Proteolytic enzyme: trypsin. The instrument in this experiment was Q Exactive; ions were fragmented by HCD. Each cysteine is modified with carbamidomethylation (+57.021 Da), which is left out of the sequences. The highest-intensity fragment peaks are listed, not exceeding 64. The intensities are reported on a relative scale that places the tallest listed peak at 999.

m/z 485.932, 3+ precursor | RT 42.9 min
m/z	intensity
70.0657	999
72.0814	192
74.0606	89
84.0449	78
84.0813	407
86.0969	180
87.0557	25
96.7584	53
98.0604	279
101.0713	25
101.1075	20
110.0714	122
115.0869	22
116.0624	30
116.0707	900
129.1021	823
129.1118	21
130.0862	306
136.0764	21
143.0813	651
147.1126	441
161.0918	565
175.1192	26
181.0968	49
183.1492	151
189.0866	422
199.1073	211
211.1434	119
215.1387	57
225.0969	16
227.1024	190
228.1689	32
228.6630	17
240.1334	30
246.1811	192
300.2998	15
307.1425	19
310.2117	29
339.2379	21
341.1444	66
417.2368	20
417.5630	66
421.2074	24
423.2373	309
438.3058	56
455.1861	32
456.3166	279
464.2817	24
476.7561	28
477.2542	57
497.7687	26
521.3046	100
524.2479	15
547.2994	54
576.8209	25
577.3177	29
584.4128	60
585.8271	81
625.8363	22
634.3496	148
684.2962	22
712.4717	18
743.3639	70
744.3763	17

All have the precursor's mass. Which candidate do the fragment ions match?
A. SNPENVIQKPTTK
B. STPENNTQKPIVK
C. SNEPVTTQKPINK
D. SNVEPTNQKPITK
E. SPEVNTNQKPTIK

B: STPENNTQKPIVK. Count of matched b and y ions: 2 for A, 12 for B, 2 for C, 2 for D and 2 for E.

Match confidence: 0.99
Peak annotations: 147.1126 y1 +K, 74.0606 y1++, 246.1811 y2 +V, 456.3166 y4 +PI, 228.6630 y4++, 584.4128 y5 +K, 712.4717 y6 +Q, 464.2817 y8++ +NT, 521.3046 y9++ +N, 585.8271 y10++ +E, 634.3496 y11++ +P, 423.2373 y11+++, 189.0866 b2 +ST, 129.1021 y1-H2O, 130.0862 y1-NH3, 228.1689 y2-H2O, 438.3058 y4-H2O, 576.8209 y10-H2O++, 577.3177 y10-NH3++, 625.8363 y11-NH3++, 161.0918 a2, 181.0968 int(TP-H2O), 183.1492 int(PI-CO), 199.1073 int(TP), 211.1434 int(PI), 227.1024 int(PE), 310.2117 int(PIV), 339.2379 int(KPI), 341.1444 int(PEN), 455.1861 int(PENN), 684.2962 int(PENNTQ), 70.0657 immonium P, 72.0814 immonium V, 84.0449 immonium E-H2O, 84.0813 immonium K-NH3, 86.0969 immonium L/I, 87.0557 immonium N, 101.0713 immonium Q, 101.1075 immonium K